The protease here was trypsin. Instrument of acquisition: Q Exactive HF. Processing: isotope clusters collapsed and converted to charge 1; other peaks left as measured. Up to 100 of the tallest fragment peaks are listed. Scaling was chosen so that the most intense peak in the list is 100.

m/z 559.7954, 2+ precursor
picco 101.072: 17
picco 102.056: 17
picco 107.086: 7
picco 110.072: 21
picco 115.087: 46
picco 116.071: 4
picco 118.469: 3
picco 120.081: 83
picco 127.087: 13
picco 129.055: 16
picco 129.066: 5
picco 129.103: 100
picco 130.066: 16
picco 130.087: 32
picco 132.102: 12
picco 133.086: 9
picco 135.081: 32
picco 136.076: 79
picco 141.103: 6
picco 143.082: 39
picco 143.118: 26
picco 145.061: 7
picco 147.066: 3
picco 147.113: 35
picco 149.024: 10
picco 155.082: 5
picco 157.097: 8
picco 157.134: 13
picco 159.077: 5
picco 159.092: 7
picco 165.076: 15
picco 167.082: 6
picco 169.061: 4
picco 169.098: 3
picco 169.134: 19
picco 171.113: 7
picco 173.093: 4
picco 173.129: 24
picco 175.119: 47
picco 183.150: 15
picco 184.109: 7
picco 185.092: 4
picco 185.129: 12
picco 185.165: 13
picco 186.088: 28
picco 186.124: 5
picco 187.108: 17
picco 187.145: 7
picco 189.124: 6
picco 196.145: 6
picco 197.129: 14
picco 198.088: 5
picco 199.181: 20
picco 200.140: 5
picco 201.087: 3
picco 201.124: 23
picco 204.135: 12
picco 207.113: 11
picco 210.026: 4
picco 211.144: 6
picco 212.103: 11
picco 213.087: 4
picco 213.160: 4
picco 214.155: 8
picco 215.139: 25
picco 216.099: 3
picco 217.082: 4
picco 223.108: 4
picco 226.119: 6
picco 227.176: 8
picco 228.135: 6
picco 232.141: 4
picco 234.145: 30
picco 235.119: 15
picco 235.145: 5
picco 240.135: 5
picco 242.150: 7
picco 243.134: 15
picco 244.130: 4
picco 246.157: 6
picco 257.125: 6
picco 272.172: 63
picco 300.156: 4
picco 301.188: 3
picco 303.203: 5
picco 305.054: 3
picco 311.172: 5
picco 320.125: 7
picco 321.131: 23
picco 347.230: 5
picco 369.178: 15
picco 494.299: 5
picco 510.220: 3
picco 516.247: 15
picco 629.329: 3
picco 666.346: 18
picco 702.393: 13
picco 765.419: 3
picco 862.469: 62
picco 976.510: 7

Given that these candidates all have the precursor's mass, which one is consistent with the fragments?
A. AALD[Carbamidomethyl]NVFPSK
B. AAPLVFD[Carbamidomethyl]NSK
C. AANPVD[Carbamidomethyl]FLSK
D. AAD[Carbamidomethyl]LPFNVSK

Choice C (AANPVD[Carbamidomethyl]FLSK). Matched b and y ion counts: 4 for A, 5 for B, 10 for C and 4 for D.

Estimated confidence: good
Ions assigned: a2 at 115.087 | F immonium at 120.081 | y1-H2O at 129.103 | y1-NH3 at 130.087 | b2 at 143.082 | y1 at 147.113 | y2 at 234.145 | b3 at 257.125 | int. NPV at 311.172 | y3 at 347.230 | int. PVD[Carbamidomethyl] at 369.178 | y4 at 494.299 | int. PVD[Carbamidomethyl]F at 516.247 | int. PVD[Carbamidomethyl]FL at 629.329 | y5 at 666.346 | y6 at 765.419 | y7 at 862.469 | y8 at 976.510